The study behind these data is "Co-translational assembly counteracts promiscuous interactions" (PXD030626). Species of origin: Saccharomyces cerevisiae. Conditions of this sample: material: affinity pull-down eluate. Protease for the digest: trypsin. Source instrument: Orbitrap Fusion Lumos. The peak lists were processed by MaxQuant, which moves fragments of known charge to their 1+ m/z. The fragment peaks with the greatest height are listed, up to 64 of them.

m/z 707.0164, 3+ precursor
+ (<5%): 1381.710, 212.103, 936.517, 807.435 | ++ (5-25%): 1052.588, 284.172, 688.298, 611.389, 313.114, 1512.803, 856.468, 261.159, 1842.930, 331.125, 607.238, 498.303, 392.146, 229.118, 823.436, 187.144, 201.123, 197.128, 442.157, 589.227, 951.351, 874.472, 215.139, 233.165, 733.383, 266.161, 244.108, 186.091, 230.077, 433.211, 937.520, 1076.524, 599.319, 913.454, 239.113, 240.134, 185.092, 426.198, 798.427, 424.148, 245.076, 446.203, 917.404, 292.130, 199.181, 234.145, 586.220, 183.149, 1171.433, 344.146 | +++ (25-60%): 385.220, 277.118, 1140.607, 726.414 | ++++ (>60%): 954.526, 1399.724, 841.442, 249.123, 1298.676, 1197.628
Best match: FEDNTITTGWLDDLITHK
Estimated confidence: very strong
Competing matches: none
Formula: C95H143N23O32
Monoisotopic mass: 2118.0269 Da
Mass error: +0.2 ppm
Intensity explained: 81%
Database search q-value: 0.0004
From protein: Acetyl-CoA carboxylase (ACC1, Q00955)
Organism: Saccharomyces cerevisiae
Observed mass: 2118.027 Da
Interpreted peaks: y8 954.526 | y12 1399.724 | y7 841.442 | a2 249.123 | y11 1298.676 | y10 1197.628 | y3 385.220 | b2 277.118 | y9 1140.607 | y6 726.414 | y2 284.172 | y5 611.389 | int DNT-18 313.114 | y13 1512.803 | y16 1842.930 | int DNT 331.125 | b5 607.238 | y4 498.303 | b3 392.146 | int LD 229.118 | y7-18 823.436 | int TI-28 187.144 | int LD-28 201.123 | int TI-18 197.128 | b5-18 589.227 | int TI 215.139 | y2-18 266.161 | int GW 244.108 | int DN 230.077 | y10^2 599.319 | y16-17^2 913.454 | int TH 239.113 | y14-18^2 798.427 | int ED 245.076 | int TTGW 446.203 | int LDD 344.146 | y12-18 1381.710 | y8-18 936.517 | y14^2 807.435